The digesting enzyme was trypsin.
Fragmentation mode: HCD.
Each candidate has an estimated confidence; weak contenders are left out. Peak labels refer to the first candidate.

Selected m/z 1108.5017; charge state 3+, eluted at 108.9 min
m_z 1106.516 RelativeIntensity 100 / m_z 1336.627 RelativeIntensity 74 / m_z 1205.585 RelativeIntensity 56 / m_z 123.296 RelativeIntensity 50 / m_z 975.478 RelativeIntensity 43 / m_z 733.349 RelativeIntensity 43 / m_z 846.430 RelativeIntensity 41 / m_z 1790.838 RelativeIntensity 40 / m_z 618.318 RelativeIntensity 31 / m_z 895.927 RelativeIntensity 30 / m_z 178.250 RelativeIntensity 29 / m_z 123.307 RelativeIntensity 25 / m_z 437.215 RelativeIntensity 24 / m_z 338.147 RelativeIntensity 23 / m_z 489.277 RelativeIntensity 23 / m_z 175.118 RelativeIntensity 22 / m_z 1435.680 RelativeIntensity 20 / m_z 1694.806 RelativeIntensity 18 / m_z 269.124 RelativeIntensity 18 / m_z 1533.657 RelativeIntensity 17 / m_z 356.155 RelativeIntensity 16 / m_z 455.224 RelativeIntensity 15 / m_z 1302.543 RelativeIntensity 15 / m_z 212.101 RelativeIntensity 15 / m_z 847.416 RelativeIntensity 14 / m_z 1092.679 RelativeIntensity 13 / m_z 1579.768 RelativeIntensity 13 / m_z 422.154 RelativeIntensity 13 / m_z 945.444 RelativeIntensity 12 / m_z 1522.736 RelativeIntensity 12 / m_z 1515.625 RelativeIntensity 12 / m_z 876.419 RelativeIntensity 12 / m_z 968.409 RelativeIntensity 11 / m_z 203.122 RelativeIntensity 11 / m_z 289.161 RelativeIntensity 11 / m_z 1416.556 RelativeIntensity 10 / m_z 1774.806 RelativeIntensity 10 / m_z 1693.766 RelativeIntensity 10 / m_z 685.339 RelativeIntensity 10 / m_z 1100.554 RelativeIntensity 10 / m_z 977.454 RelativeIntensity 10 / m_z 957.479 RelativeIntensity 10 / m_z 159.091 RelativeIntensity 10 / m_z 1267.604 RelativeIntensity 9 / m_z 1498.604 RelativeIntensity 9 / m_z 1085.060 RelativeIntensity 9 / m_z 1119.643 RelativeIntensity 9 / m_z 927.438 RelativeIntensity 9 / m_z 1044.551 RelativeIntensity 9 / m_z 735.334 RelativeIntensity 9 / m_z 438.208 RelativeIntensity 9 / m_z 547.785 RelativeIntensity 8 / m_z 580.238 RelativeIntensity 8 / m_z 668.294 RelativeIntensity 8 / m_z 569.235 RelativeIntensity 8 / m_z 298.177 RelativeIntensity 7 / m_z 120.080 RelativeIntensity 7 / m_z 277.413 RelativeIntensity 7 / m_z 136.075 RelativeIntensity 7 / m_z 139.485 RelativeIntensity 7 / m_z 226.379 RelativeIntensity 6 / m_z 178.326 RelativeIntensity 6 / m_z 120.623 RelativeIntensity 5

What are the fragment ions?
175.118 y_1 | 289.161 y_2 | 489.277 y_4 | 618.318 y_5 | 733.349 y_6 | 846.430 y_7 | 975.478 y_8 | 1106.516 y_9 | 1205.585 y_10 | 1336.627 y_11 | 1435.680 y_12 | 1522.736 y_13 | 1579.768 y_14 | 1693.766 y_15 | 1790.838 y_16 | 895.927 y_16++ | 945.444 y_17++ | 580.238 b_4 | 1533.657 b_12 | 957.479 y_8-H2O | 1302.543 b_10-H2O | 1416.556 b_11-H2O | 1515.625 b_12-H2O | 212.101 int. PN | 269.124 int. PNG | 356.155 int. PNGS | 422.154 int. YEE | 455.224 int. PNGSV | 120.080 imm F | 136.075 imm Y | 159.091 imm W

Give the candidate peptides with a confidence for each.
WTYEEFESFTNVPNGSVMVMELDESINR [99%]